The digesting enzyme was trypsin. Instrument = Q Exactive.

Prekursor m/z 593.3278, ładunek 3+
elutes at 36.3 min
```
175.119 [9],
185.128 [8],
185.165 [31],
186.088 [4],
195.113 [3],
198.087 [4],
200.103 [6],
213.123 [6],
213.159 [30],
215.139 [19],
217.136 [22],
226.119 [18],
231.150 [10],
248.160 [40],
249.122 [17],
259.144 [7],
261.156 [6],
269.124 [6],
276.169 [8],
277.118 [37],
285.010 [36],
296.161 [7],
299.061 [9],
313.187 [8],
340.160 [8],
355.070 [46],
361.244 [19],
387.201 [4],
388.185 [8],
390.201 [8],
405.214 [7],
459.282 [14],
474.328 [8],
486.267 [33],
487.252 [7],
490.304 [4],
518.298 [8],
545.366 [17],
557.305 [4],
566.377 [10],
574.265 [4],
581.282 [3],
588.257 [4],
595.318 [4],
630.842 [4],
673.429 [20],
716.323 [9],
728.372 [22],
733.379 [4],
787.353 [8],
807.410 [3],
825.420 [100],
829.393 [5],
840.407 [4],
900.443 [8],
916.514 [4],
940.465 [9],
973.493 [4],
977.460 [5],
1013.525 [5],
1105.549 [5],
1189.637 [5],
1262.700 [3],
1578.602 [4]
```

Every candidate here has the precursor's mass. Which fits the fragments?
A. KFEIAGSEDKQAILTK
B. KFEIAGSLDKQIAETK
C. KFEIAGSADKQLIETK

The answer is A. Matched b and y fragment ions: 14 for A, 8 for B and 8 for C.

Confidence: near certain
Identified fragments: y2 248.160, b2-NH3 259.144, b2 276.169, internal-QAI 313.187, y3 361.244, b3-H2O 387.201, b3-NH3 388.185, internal-FEI 390.201, b3 405.214, y4 474.328, a4 490.304, b4 518.298, y5 545.366, y11^2+ 595.318, y12^2+ 630.842, y6 673.429, b7 733.379, b9 977.460, b10 1105.549, y11 1189.637